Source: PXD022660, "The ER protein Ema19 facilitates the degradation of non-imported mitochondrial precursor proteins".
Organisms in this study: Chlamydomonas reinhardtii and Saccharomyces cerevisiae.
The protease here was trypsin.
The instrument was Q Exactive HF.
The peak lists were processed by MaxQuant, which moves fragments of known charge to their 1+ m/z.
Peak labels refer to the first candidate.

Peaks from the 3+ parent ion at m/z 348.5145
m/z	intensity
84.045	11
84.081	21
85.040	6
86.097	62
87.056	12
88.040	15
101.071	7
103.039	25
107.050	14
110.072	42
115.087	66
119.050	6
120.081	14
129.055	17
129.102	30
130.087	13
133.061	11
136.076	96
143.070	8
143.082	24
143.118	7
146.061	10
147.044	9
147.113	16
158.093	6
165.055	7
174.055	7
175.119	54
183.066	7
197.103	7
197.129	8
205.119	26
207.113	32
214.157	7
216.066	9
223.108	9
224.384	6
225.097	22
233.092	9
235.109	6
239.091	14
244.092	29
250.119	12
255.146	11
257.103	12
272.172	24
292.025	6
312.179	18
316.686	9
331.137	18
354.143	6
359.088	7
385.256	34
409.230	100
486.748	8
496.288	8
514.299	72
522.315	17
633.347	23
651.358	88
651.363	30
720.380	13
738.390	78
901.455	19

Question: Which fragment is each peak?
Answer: 84.045 = imm E-H2O, 86.097 = imm L/I, 110.072 = imm H, 115.087 = a2, 136.076 = imm Y, 143.082 = b2, 158.093 = y1-NH3, 175.119 = y1, 197.103 = int. SH-CO, 207.113 = int. AY-CO, 225.097 = int. SH, 235.109 = int. AY, 255.146 = y2-NH3, 272.172 = y2, 354.143 = int. SHE, 385.256 = y3, 486.748 = y8^2+, 496.288 = y4-H2O, 514.299 = y4, 633.347 = y5-H2O, 651.358 = y5, 720.380 = y6-H2O, 738.390 = y6, 901.455 = y7

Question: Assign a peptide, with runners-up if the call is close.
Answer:
1. AAYSHELPR (99%)

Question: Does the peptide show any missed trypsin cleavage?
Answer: There are none.